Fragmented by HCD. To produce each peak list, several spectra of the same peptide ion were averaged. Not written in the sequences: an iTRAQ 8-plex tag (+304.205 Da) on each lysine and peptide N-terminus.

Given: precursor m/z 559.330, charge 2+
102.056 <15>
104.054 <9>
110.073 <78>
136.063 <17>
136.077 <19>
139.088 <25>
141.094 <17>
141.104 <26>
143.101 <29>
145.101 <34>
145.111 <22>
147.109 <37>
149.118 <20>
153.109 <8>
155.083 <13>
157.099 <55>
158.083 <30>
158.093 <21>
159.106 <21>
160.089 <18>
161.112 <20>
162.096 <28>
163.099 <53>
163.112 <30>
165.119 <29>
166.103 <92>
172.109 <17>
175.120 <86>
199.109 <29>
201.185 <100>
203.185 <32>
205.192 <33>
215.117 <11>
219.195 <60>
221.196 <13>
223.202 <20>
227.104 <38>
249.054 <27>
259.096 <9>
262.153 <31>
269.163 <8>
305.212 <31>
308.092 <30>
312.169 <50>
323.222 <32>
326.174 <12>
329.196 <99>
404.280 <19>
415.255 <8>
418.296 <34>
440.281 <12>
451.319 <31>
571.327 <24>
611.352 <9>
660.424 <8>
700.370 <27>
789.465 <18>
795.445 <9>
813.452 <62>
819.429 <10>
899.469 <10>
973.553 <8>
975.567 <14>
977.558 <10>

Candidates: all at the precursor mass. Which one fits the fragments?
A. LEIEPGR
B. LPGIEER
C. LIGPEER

The answer is A.

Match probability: 0.99
Peak identities:
ion	m/z
imm. E	102.056
y1-NH3	158.093
y1	175.120
y2-NH3	215.117
cleaved tag	305.212
y3-NH3	312.169
y3	329.196
b1	418.296
y5	571.327
b3	660.424
y6	700.370
b4	789.465